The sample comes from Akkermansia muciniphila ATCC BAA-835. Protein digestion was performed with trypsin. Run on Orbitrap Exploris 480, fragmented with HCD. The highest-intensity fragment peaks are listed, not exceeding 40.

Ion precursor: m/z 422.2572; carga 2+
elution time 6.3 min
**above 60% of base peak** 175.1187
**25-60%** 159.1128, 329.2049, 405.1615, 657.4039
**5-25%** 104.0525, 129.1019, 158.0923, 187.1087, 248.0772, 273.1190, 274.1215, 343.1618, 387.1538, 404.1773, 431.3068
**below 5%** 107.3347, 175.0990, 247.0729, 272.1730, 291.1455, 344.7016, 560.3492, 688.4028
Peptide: SVPEKKR
Match confidence: probable
Other candidates: none
Modifications: none; Formula: C36H66N12O11; Mass error: +2.9 ppm; Bond coverage: 4 of 6; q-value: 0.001; Stretches of unproven order: S1-V2
Interpreted peaks: y1 175.1187; y3 431.3068; y4 560.3492; y5 657.4039; y5 2+ 329.2049; b2 187.1087; y1-NH3 158.0923; a2 159.1128